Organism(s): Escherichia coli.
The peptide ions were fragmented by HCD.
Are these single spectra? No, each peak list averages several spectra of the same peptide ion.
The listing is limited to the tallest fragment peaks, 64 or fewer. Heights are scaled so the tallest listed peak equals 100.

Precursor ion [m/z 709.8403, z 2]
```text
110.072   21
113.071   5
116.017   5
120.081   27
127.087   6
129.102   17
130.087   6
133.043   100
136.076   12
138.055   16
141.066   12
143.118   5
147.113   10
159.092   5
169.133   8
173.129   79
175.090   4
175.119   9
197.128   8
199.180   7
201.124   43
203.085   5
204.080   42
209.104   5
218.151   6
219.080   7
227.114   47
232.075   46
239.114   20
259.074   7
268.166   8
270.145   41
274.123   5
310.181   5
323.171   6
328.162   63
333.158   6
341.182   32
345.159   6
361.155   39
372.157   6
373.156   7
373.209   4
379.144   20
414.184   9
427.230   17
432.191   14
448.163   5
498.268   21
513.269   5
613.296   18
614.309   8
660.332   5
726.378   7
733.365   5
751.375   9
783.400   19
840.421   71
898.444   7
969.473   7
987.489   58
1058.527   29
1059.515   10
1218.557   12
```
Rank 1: SLC(cam)AFGGLDAVTHA
Estimated confidence: 0.99
Mods: carbamidomethylation on C3 | Intensity explained: 74% | Backbone bonds with an ion: 11 of 13 | Protein's organism: Escherichia coli
Identified fragments: imm. C(cam) 133.043, a2 173.129, y9 840.421, y3 328.162, y10 987.489, y2 227.114, internal C(cam)A 232.075, b2 201.124, internal C(cam)A-CO 204.080, b3 361.155, y11 1058.527, imm. F 120.081, imm. H 110.072, y5 498.268, internal C(cam)AF 379.144, internal TH 239.114, y8 783.400, y6 613.296, y4 427.230, b4 432.191, y12 1218.557, y11 13C 1059.515, b4-H2O 414.184, y6 13C 614.309, y10-H2O 969.473, y7 726.378, a3 333.158, internal LC(cam)A 345.159, internal LC(cam) 274.123, y2-H2O 209.104